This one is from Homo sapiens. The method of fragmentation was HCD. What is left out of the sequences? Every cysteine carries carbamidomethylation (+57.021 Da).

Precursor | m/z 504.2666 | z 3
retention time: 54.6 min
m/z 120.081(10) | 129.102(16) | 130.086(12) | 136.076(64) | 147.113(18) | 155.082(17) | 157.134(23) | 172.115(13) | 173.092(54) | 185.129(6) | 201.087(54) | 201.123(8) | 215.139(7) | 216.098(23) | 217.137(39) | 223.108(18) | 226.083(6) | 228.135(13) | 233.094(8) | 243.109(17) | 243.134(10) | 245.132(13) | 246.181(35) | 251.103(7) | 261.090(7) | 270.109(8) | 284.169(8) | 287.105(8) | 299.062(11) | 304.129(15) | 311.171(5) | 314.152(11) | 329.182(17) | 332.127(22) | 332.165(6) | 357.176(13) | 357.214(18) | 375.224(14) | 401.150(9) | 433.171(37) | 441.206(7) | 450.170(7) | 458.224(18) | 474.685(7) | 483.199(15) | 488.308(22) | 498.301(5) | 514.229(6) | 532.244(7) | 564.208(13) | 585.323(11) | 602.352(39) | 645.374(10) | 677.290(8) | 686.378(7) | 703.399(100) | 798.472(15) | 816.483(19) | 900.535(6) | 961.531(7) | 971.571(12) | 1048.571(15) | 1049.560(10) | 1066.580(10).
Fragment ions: 147.11: y1 +K, 246.18: y2 +V, 375.22: y3 +E, 488.31: y4 +L, 602.35: y5 +N, 703.40: y6 +T, 816.48: y7 +L, 1066.58: y9 +SY, 201.09: b2 +AE, 332.13: b3 +M, 532.24: b5 +LS, 129.10: y1-H2O, 130.09: y1-NH3, 357.21: y3-H2O, 585.32: y5-NH3, 686.38: y6-NH3, 798.47: y7-H2O, 961.53: y8-H2O, 1048.57: y9-H2O, 1049.56: y9-NH3, 514.23: b5-H2O, 677.29: b6-H2O, 173.09: a2, 304.13: a3, 201.12: internal LS, 215.14: internal LT, 216.10: internal TN, 217.14: internal ML-CO, 223.11: internal SY-CO, 228.14: internal NL, 233.09: internal EM-CO, 243.13: internal LE, 245.13: internal ML, 251.10: internal SY, 261.09: internal EM, 311.17: internal LTN-H2O, 314.15: internal MLS-H2O, 329.18: internal LTN, 332.17: internal MLS, 357.18: internal NLE, 458.22: internal TNLE, 136.08: immonium Y
Ranked matches:
1) AEMLSYLTNLEVK [near certain]
Error: +2.0 ppm | Explained intensity: 77% | Protein: Testis-specific Y-encoded-like protein 6 (TSPYL6, Q8N831) | Position in protein: 271-283 | Stretches of unproven order: A1-E2